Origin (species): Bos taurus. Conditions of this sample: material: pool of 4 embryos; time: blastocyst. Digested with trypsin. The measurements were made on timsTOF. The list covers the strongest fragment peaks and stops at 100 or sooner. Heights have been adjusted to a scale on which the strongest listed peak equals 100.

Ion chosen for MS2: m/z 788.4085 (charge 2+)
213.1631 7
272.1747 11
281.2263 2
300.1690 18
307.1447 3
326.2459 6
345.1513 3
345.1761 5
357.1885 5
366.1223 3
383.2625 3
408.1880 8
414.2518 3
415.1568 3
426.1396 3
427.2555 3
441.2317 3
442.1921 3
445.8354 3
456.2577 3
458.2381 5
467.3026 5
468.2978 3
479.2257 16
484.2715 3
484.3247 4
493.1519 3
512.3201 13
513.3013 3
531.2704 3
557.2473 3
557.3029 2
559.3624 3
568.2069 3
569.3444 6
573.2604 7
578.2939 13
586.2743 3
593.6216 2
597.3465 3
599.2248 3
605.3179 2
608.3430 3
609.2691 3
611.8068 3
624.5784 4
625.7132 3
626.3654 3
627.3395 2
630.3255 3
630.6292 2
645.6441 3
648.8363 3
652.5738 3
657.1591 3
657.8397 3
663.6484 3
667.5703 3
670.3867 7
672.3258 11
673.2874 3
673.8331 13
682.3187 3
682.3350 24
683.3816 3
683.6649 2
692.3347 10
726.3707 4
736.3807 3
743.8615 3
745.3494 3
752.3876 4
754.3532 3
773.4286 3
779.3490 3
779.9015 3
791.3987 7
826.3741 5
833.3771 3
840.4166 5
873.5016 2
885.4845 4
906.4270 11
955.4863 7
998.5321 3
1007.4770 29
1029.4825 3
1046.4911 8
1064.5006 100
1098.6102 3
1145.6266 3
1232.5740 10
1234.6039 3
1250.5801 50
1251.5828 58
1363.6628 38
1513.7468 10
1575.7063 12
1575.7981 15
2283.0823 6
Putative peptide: LVIWGTDVNVATC[Carbamidomethyl]K (very strong)
Share of listed intensity explained: 66%
Bond coverage: 11 of 13
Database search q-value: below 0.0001
Protein match: DNA replication licensing factor MCM4 (MCM4, A0AAA9S1P6)
Location: 172-185
Assigned peaks: 213.16 = b2, 272.17 = int IW-28, 300.17 = int IW, 307.14 = y2, 326.25 = b3, 345.15 = int WGT, 357.19 = int IWG, 408.19 = y3, 456.26 = int VIWG, 458.24 = int IWGT, 479.23 = y4, 484.32 = a4, 512.32 = b4, 569.34 = b5, 578.29 = y5, 670.39 = b6, 673.83 = y12-17^2, 682.34 = y12^2, 692.33 = y6, 779.90 = p-17^2, 791.40 = y7, 906.43 = y8, 998.53 = b9, 1007.48 = y9, 1046.49 = y10-18, 1064.50 = y10, 1232.57 = y11-18, 1250.58 = y11, 1251.58 = y11 iso1, 1363.66 = y12